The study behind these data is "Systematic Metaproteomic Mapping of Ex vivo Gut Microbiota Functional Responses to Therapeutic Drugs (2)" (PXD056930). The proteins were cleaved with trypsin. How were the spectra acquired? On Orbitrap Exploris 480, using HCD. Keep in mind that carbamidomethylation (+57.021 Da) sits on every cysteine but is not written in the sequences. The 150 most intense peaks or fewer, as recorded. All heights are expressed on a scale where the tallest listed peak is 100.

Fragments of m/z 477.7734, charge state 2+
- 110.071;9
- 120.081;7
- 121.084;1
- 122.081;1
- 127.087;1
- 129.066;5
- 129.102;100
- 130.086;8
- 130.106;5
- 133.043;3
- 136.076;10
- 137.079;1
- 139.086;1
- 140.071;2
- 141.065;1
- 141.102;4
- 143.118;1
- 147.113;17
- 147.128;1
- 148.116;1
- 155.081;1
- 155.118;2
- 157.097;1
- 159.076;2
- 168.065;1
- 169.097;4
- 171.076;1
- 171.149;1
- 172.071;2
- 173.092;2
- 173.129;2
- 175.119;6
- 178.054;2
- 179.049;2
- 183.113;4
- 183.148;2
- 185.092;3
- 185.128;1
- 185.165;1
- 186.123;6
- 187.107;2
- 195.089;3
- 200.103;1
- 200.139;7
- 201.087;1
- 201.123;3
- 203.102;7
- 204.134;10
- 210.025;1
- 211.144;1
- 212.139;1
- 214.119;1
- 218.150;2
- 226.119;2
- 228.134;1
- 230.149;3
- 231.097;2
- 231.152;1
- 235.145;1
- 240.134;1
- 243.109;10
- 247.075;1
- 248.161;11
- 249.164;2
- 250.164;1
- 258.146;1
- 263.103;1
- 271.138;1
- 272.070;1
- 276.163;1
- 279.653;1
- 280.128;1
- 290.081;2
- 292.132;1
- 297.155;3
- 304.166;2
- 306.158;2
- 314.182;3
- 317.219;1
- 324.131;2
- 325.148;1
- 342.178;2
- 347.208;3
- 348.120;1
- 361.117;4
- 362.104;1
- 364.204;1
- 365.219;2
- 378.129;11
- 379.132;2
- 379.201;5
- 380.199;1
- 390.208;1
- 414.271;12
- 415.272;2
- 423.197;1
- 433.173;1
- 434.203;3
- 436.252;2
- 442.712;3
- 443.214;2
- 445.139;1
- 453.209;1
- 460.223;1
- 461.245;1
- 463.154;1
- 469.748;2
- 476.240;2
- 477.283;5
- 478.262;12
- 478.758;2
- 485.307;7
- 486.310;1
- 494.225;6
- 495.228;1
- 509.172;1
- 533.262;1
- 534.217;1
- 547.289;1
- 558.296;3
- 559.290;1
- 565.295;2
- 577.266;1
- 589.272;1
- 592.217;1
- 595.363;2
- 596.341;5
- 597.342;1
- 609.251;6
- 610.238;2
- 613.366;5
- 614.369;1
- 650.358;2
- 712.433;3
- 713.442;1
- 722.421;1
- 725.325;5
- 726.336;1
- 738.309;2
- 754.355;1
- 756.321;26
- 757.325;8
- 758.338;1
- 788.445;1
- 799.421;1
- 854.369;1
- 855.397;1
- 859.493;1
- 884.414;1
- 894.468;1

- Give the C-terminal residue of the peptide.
  Lysine (K).

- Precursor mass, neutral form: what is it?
  953.532 Da, where the mass equals 2 times (m/z − 1.00728).

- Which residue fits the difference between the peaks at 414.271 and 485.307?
  Measured gap 71.036 versus residue mass 71.037: a match to alanine (A).

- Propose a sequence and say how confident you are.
  AGNVQAPIGK
ID confidence: 0.99

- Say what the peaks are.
  * 129.102 = y1-H2O
* 147.113 = y1
* 414.271 = y4
* 243.109 = b3
* 204.134 = y2
* 130.086 = y1-NH3
* 485.307 = y5
* 186.123 = y2-H2O
* 596.341 = y6-NH3
* 130.106 = y1-H2O isotope
* 129.066 = b2
* 613.366 = y6
* 314.182 = a4
* 712.433 = y7
* 342.178 = b4
* 415.272 = y4 isotope
* 187.107 = y2-NH3
* 614.369 = y6 isotope
* 486.310 = y5 isotope
* 597.342 = y6-NH3 isotope
* 453.209 = b5-NH3
* 317.219 = y3
* 148.116 = y1 isotope
* 325.148 = b4-NH3
* 713.442 = y7 isotope

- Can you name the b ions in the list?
  b2, b3 and b4.

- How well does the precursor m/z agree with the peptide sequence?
  Calc. m/z 477.7720, error +2.9 ppm.

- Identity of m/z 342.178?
  The signal at m/z 342.178 corresponds to b4, namely the first 4 residues (AGNV), charge 1+.